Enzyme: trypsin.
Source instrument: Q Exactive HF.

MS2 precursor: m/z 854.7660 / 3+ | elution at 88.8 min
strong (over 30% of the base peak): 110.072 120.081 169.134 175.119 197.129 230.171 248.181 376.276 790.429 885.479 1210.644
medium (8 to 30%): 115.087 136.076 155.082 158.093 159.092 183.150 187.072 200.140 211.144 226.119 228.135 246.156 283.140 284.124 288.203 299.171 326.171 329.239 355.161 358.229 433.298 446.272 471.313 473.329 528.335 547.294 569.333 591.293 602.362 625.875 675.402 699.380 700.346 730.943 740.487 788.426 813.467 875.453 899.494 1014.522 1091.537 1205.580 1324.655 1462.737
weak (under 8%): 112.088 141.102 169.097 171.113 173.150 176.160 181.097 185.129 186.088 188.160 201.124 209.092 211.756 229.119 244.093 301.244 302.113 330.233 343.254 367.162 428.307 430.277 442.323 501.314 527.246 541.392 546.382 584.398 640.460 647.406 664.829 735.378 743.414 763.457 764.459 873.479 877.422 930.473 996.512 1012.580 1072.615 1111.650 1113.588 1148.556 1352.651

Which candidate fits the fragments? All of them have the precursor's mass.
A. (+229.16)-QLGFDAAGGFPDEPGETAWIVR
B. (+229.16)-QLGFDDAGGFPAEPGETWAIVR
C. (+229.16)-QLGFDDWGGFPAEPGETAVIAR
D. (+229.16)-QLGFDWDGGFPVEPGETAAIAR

D: (+229.16)-QLGFDWDGGFPVEPGETAAIAR. b and y ions matched in the spectrum: 6 for A, 6 for B, 13 for C and 19 for D.

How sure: confident, 99%
Fragment matches: y1 = 175.119, y2 = 246.156, y4 = 430.277, y5 = 501.314, y6 = 602.362, y8 = 788.426, y9 = 885.479, y10 = 1014.522, y11 = 1113.588, y12 = 1210.644, b1 = 358.229, b2 = 471.313, b3 = 528.335, b4 = 675.402, b5 = 790.429, b7 = 1091.537, b8 = 1148.556, b9 = 1205.580, b10 = 1352.651, y1-NH3 = 158.093, y10-H2O = 996.512, a1 = 330.233, a4 = 647.406, a10 = 1324.655, int EPG = 284.124, int PVE = 326.171, int PGETAA = 527.246, imm. R-NH3 = 112.088, imm. F = 120.081, imm. W = 159.092, tag ion = 230.171